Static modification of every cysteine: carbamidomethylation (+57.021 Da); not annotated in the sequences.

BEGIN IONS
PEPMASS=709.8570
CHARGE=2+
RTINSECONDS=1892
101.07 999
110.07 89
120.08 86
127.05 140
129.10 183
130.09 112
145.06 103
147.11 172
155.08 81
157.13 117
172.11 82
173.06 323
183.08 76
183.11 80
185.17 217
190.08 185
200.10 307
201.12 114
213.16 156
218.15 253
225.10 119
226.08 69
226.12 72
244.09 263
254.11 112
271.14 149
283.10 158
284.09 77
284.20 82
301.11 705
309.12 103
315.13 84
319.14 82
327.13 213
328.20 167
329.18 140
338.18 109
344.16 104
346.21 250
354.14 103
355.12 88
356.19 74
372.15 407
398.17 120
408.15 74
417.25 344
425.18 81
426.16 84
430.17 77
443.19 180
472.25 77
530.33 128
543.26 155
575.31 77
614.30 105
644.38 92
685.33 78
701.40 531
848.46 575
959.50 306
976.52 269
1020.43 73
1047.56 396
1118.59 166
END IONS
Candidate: GDQAAQFGNLAQAK (prob. 0.99)
Share of listed intensity explained: 75%; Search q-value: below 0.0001; Neutral mass: 1417.699 Da
Peak identities: y1 at 147.11; y2 at 218.15; y3 at 346.21; y4 at 417.25; y5 at 530.33; y6 at 644.38; y7 at 701.40; y8 at 848.46; y9 at 976.52; y10 at 1047.56; y11 at 1118.59; b2 at 173.06; b3 at 301.11; b4 at 372.15; b5 at 443.19; y1-H2O at 129.10; y1-NH3 at 130.09; y2-NH3 at 201.12; y3-H2O at 328.20; y3-NH3 at 329.18; y9-NH3 at 959.50; b3-H2O at 283.10; b3-NH3 at 284.09; b4-H2O at 354.14; b4-NH3 at 355.12; b5-H2O at 425.18; b5-NH3 at 426.16; a2 at 145.06; a4 at 344.16; internal QA-CO at 172.11; internal QA at 200.10; internal DQ at 244.09; internal QAA at 271.14; internal DQA at 315.13; internal FGN at 319.14; internal GNLA at 356.19; Q immonium at 101.07; F immonium at 120.08

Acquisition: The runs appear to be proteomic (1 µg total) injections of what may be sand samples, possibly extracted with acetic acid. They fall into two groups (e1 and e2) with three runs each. Digestion: trypsin. Peptide fragmentation: HCD.